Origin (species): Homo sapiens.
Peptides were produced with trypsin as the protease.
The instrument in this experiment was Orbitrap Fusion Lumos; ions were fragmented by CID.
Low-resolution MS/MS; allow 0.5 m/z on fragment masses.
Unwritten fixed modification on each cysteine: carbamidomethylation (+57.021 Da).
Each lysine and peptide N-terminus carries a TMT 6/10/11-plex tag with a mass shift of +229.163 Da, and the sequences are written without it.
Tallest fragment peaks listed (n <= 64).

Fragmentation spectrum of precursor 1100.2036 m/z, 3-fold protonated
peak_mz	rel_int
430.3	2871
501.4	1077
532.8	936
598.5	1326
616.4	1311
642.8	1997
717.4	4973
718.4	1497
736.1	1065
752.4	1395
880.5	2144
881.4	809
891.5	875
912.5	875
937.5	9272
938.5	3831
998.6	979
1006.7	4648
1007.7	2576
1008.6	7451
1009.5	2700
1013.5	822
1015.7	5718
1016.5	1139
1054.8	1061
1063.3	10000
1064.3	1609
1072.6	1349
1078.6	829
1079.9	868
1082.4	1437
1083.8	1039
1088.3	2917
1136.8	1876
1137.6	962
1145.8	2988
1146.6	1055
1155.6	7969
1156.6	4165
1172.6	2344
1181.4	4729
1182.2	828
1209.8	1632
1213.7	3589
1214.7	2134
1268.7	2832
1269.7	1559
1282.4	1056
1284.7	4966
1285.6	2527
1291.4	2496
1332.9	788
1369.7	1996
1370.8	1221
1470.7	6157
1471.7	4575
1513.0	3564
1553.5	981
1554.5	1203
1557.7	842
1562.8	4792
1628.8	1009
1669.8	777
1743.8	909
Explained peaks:
501.4  y4
616.4  y5 +D
717.4  y6 +T
880.5  y7 +Y
937.5  y8 +G
1008.6  y9 +A
1155.6  y10 +F
1268.7  y11 +L
1369.7  y12 +T
1669.8  y15 +DGQ
430.3  b2 +AE
752.4  b5 +PPQ
912.5  b6 +C
1013.5  b7 +T
1213.7  b9 +SL
1284.7  b10 +A
642.8  b10^2+
1470.7  b11 +W
1557.7  b12 +S
1628.8  b13 +A
1743.8  b14 +D
1015.7  b17^2+ +GQT
1145.8  b19^2+ +LF
1181.4  b20^2+ +A
1209.8  b21^2+ +G
1291.4  b22^2+ +Y
1513.0  b26^2+
998.6  y18-H2O^2+
1006.7  b17-H2O^2+
1063.3  b18-H2O^2+
1136.8  b19-H2O^2+
1332.9  b23-H2O^2+
1553.5  b27-H2O^2+
718.4  y6 isotope
881.4  y7 isotope
938.5  y8 isotope
1009.5  y9 isotope
1156.6  y10 isotope
1214.7  b9 isotope
1269.7  y11 isotope
1285.6  b10 isotope
1370.8  y12 isotope
1471.7  b11 isotope
Putative peptide: AEPPQCTSLAWSADGQTLFAGYTDNLVR at M+1, 50% / AEPPQCTSLAWSADGQ[Deamidated]TLFAGYTDNLVR, 30%
Either deamidation, or the instrument picked a heavier isotope.
Precursor neutral mass: 3297.589 Da (M+1 peak)